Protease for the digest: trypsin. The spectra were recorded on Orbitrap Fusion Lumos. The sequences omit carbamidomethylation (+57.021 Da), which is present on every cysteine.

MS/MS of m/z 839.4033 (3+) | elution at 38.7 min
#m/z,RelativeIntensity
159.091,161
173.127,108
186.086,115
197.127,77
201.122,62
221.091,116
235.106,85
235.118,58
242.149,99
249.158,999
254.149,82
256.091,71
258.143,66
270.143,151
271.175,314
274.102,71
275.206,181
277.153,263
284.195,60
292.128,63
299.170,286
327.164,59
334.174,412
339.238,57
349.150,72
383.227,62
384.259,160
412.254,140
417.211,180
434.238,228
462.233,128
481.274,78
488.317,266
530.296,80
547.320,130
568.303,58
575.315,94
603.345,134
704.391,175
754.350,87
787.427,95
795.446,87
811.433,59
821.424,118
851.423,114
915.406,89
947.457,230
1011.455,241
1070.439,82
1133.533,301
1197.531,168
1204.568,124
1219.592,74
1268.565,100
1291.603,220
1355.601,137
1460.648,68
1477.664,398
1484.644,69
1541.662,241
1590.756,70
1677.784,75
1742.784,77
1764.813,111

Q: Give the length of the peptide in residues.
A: 23 amino acid residues.

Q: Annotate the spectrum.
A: 275.206 y2 | 488.317 y4 | 603.345 y5 | 704.391 y6 | 851.423 y7 | 1011.455 y8 | 1197.531 y9 | 1268.565 y10 | 1355.601 y11 | 1484.644 y12 | 1541.662 y13 | 277.153 b2 | 334.174 b3 | 462.233 b5 | 575.315 b6 | 787.427 y7-CH4SO | 417.211 y7-H2O^2 | 947.457 y8-CH4SO | 1133.533 y9-CH4SO | 1204.568 y10-CH4SO | 1291.603 y11-CH4SO | 1477.664 y13-CH4SO | 1590.756 y14-CH4SO | 1677.784 y15-CH4SO | 1764.813 y16-CH4SO | 249.158 a2 | 434.238 a5 | 547.320 a6 | 173.127 internal LS-CO | 186.086 internal GAG | 201.122 internal LS | 221.091 internal YG | 242.149 internal AGL | 256.091 internal GES-H2O | 258.143 internal SIG | 274.102 internal GES | 284.195 internal GLL | 292.128 internal YGA | 299.170 internal GAGL | 349.150 internal YGAG | 159.091 immonium W

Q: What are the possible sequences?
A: IYGAGLLSSIGESAWCM[+15.9949]TDNVKK
Confidence: almost certain, 99%

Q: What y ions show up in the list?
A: y2, y4, y5, y6, y7, y8, y9, y10, y11, y12 and y13.